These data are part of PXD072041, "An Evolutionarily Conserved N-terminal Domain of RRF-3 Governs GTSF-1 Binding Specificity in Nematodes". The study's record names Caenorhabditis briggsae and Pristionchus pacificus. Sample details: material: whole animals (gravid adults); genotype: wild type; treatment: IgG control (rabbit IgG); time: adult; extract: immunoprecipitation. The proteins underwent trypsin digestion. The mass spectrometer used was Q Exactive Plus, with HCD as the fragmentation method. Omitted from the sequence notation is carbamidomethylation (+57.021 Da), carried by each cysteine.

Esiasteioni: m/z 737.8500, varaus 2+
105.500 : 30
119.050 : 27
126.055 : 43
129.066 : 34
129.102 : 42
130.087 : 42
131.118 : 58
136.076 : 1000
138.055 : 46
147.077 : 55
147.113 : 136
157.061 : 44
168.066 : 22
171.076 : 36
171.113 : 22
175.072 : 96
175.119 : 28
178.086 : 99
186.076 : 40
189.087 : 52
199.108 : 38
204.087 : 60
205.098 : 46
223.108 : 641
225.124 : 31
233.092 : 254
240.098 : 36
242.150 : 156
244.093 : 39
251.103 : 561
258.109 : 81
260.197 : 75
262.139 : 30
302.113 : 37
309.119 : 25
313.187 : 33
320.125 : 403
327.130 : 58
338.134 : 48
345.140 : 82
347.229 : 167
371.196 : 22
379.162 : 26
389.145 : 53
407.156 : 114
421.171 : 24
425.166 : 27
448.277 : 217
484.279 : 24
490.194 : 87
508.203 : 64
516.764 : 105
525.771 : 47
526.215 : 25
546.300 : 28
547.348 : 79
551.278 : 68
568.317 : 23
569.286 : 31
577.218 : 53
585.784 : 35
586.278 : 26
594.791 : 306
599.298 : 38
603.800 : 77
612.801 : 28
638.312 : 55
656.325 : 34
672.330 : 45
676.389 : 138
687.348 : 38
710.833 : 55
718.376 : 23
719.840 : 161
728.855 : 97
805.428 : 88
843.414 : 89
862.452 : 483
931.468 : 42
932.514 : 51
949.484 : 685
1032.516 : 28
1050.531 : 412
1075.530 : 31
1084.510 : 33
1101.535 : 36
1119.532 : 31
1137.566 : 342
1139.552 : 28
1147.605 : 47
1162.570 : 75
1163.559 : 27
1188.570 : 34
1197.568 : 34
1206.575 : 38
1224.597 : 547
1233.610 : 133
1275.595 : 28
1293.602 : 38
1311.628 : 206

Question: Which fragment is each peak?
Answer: 147.11 y1 +K; 260.20 y2 +L; 347.23 y3 +S; 448.28 y4 +T; 547.35 y5 +V; 676.39 y6 +E; 805.43 y7 +E; 862.45 y8 +G; 949.48 y9 +S; 1050.53 y10 +T; 525.77 y10 2+; 1137.57 y11 +S; 569.29 y11 2+; 1224.60 y12 +S; 612.80 y12 2+; 1311.63 y13 +S; 251.10 b2 +YS; 338.13 b3 +S; 425.17 b4 +S; 526.22 b5 +T; 129.10 y1-H2O; 130.09 y1-NH3; 931.47 y9-H2O; 1032.52 y10-H2O; 516.76 y10-H2O 2+; 1206.58 y12-H2O; 603.80 y12-H2O 2+; 233.09 b2-H2O; 320.13 b3-H2O; 407.16 b4-H2O; 508.20 b5-H2O; 223.11 a2; 147.08 internal SS-CO; 157.06 internal SS-H2O; 171.08 internal ST-H2O; 175.07 internal SS; 189.09 internal ST; 136.08 immonium Y

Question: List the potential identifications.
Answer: YSSSTSGEEVTSLK
Estimated confidence: 99%